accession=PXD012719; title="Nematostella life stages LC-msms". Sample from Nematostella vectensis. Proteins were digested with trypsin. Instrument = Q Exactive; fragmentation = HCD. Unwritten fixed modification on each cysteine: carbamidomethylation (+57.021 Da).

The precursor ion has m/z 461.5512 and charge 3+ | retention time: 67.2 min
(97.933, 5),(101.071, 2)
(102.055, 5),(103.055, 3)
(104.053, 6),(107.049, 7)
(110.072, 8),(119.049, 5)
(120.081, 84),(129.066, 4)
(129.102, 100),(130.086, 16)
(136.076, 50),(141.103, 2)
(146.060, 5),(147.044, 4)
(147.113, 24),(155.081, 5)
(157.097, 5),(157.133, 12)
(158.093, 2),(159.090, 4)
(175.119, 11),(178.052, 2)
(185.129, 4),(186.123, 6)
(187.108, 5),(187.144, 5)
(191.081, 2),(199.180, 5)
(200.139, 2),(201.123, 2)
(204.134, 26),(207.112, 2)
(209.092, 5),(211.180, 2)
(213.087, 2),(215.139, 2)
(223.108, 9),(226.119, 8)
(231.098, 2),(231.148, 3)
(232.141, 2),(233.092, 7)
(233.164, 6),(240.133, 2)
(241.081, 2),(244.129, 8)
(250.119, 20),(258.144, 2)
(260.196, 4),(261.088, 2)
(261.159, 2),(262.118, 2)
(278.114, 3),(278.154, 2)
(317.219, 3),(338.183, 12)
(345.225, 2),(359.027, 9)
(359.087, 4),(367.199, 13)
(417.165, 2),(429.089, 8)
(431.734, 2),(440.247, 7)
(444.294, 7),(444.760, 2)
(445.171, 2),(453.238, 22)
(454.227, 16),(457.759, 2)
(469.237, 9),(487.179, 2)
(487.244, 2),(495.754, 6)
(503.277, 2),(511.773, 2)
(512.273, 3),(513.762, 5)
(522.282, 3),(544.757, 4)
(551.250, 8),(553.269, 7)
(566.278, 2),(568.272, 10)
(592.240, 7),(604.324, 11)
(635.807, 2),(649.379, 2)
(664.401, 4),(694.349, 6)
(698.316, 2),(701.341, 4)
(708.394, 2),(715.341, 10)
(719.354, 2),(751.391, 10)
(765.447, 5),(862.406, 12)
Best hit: NYDKFFNSYGK
Match confidence: very strong
Molecular formula: C65H87N15O19; Theoretical neutral mass: 1381.6303 Da; Precursor error: +1.1 ppm; Explained intensity: 55%; Backbone bonds with an ion: 9 of 10; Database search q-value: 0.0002; Protein's organism: Nematostella vectensis; Neutral mass: 1381.632 Da
Annotated peaks: 120.081 F immonium, 129.102 y1-H2O, 130.086 y1-NH3, 136.076 Y immonium, 147.113 y1, 186.123 y2-H2O, 187.108 y2-NH3, 204.134 y2, 244.129 int. DK, 250.119 a2, 261.088 b2-NH3, 262.118 int. FN, 278.114 b2, 367.199 y3, 454.227 y4, 487.244 y8-NH3++, 495.754 y8++, 544.757 y9-NH3++, 551.250 y5-NH3, 553.269 y9++, 568.272 y5, 698.316 y6-NH3, 715.341 y6, 862.406 y7